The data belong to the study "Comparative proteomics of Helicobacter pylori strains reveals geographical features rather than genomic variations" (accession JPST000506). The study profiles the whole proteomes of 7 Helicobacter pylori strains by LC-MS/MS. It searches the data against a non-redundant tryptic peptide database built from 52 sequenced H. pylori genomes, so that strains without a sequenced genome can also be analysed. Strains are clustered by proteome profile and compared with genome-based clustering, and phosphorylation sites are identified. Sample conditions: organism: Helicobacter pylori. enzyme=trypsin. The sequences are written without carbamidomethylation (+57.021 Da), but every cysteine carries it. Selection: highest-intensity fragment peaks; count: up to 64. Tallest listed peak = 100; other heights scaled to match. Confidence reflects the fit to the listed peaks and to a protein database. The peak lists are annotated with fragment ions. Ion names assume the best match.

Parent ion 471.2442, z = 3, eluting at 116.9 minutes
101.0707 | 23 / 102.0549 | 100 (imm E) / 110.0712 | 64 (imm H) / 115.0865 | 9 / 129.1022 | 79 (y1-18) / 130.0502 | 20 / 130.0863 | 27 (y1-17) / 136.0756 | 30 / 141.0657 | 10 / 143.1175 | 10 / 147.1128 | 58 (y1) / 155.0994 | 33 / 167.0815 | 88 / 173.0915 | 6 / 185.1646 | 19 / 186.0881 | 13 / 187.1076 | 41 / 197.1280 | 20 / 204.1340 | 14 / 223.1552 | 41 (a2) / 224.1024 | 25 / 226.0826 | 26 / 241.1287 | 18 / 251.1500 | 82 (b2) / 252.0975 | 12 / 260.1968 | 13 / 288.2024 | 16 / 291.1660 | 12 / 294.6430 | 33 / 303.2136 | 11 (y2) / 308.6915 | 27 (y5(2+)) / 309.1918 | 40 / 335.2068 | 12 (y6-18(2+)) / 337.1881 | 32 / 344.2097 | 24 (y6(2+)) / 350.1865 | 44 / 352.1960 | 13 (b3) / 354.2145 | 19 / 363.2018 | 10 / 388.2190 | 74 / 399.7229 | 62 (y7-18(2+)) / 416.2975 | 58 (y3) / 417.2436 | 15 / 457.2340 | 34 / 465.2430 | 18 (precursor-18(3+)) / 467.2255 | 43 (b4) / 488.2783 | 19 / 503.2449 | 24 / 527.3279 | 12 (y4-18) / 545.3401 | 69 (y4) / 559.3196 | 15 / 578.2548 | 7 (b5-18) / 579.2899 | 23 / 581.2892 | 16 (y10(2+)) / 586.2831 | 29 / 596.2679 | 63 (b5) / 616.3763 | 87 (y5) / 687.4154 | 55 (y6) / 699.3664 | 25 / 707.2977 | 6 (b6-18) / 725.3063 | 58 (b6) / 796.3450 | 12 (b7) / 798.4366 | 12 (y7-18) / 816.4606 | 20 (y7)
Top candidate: HLTN[Deamidated]EEAAEIRK
Probability: 99%
Mods: deamidation on N4
Mass error: +0.3 ppm
Share of listed intensity explained: 56%
Cleavages seen: 10 of 11
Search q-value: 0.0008
Precursor neutral mass: 1410.711 Da
Order taken from the database: H1-L2